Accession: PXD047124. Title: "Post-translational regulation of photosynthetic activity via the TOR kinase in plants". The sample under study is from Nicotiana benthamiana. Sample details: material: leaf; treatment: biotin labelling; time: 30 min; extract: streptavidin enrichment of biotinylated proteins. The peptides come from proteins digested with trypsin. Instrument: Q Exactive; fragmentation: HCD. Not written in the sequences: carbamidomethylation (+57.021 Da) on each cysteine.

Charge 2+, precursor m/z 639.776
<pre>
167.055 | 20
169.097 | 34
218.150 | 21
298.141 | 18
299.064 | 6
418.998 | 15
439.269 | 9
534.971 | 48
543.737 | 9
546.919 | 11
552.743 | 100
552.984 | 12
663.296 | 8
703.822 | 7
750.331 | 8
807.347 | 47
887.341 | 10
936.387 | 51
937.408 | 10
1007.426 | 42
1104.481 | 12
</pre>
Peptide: SSPAEGSDSAGDAK
Conf.: 0.99
Modifications: none
Calculated monoisotopic mass: 1277.5372 Da
Intensity explained: 70%
Bond coverage: 7 of 13
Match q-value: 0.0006
Peptide ends: one end was not made by the enzyme
Order not shown by the fragments: D8-D12, A13-K14
Assigned peaks:
<pre>
167.055 | 20 [n/a]
169.097 | 34 [int. PA]
218.150 | 21 [y2]
298.141 | 18 [int. PAE]
299.064 | 6 [n/a]
418.998 | 15 [n/a]
439.269 | 9 [n/a]
534.971 | 48 [n/a]
543.737 | 9 [y12-H2O^2+]
546.919 | 11 [n/a]
552.743 | 100 [y12^2+]
552.984 | 12 [n/a]
663.296 | 8 [y7]
703.822 | 7 [n/a]
750.331 | 8 [y8]
807.347 | 47 [y9]
887.341 | 10 [n/a]
936.387 | 51 [y10]
937.408 | 10 [n/a]
1007.426 | 42 [y11]
1104.481 | 12 [y12]
</pre>